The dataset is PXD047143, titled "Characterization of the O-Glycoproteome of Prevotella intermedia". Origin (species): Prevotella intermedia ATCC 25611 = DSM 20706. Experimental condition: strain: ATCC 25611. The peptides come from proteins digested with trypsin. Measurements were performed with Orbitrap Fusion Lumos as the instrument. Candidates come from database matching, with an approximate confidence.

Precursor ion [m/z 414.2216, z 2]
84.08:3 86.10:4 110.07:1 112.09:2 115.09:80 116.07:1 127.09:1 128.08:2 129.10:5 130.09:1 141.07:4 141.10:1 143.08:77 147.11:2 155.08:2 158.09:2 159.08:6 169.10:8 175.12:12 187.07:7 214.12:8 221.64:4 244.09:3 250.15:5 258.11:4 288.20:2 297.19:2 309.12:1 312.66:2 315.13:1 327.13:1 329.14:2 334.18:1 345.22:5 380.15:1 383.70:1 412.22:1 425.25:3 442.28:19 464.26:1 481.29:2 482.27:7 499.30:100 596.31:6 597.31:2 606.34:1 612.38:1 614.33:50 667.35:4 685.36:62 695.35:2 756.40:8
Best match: AAADGPGIR, probability 0.99
Elemental formula: C34H58N12O12
Calculated monoisotopic mass: 826.4297 Da
Precursor error: -1.3 ppm
Share of listed intensity explained: 91%
Cleavages seen: 8 of 8
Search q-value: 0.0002
Observed mass: 826.429 Da
Specificity: one end was not made by the enzyme
Residues the ladder does not order: none
Annotated peaks: 499.30 (y5), 115.09 (a2), 143.08 (b2), 685.36 (y7), 614.33 (y6), 442.28 (y4), 175.12 (y1), 756.40 (y8), 214.12 (b3), 187.07 (internal AD), 482.27 (y5-NH3), 596.31 (y6-H2O), 159.08 (internal AD-CO), 345.22 (y3), 250.15 (y5^2), 86.10 (imm. L/I), 221.64 (y4^2), 667.35 (y7-H2O), 258.11 (internal AAD), 425.25 (y4-NH3), 244.09 (internal ADG), 155.08 (internal GP), 158.09 (y1-NH3), 288.20 (y2), 329.14 (b4), 112.09 (imm. R-NH3), 127.09 (internal GP-CO), 334.18 (y7-H2O^2), 315.13 (internal AADG), 327.13 (internal DGPG)